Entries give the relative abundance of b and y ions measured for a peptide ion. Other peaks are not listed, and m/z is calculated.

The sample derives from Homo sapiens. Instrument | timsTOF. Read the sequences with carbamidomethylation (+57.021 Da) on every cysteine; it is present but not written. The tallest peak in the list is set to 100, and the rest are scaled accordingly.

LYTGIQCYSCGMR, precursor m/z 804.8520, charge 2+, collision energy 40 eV
```
m=277.155 h=56 (b2)
m=363.181 h=47 (y3)
m=378.202 h=56 (b3)
m=435.224 h=77 (b4)
m=523.212 h=100 (y4)
m=610.244 h=74 (y5)
m=773.307 h=96 (y6)
m=933.338 h=68 (y7)
m=1061.396 h=42 (y8)
m=1174.480 h=50 (y9)
m=1231.502 h=40 (y10)
m=1332.549 h=80 (y11)
```

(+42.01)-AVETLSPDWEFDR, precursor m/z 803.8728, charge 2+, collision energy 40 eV
```
m=213.123 h=86 (b2)
m=342.166 h=85 (b3)
m=437.214 h=57 (y3)
m=443.214 h=71 (b4)
m=556.298 h=69 (b5)
m=566.257 h=54 (y4)
m=643.330 h=100 (b6)
m=752.336 h=67 (y5)
m=867.363 h=47 (y6)
m=964.416 h=100 (y7)
m=1051.448 h=71 (y8)
m=1164.532 h=65 (y9)
m=1265.580 h=35 (y10)
```

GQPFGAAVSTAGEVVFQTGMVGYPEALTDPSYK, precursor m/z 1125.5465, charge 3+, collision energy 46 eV
```
m=430.208 h=56 (b4)
m=494.261 h=39 (y4)
m=558.267 h=92 (b6)
m=560.780 h=62 (y10++)
m=609.288 h=100 (y5)
m=629.304 h=75 (b7)
m=642.311 h=81 (y11++)
m=670.822 h=51 (y12++)
m=710.336 h=52 (y6)
m=720.356 h=46 (y13++)
m=728.373 h=41 (b8)
m=815.405 h=8 (b9)
m=823.420 h=53 (y7)
m=894.457 h=38 (y8)
m=916.452 h=22 (b10)
m=987.489 h=36 (b11)
m=1023.499 h=10 (y9)
m=1044.511 h=61 (b12)
m=1052.009 h=61 (y19++)
m=1120.552 h=25 (y10)
m=1340.637 h=82 (y12)
m=1371.690 h=40 (b15)
m=1518.759 h=43 (b16)
```

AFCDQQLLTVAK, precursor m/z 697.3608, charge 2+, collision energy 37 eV
```
m=218.150 h=100 (y2)
m=379.143 h=43 (b3)
m=418.266 h=57 (y4)
m=494.170 h=64 (b4)
m=531.350 h=38 (y5)
m=644.434 h=81 (y6)
m=750.288 h=17 (b6)
m=772.493 h=38 (y7)
m=863.372 h=25 (b7)
m=900.551 h=7 (y8)
m=1015.578 h=39 (y9)
m=1175.609 h=25 (y10)
m=1176.572 h=63 (b10)
m=1247.609 h=34 (b11)
```

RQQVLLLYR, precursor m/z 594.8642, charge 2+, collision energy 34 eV
```
m=338.182 h=52 (y2)
m=413.226 h=23 (b3)
m=512.294 h=37 (b4)
m=564.350 h=42 (y4)
m=625.378 h=40 (b5)
m=677.434 h=30 (y5)
m=738.462 h=100 (b6)
m=776.503 h=17 (y6)
m=851.546 h=48 (b7)
m=904.561 h=38 (y7)
m=1014.609 h=54 (b8)
m=1032.620 h=18 (y8)
```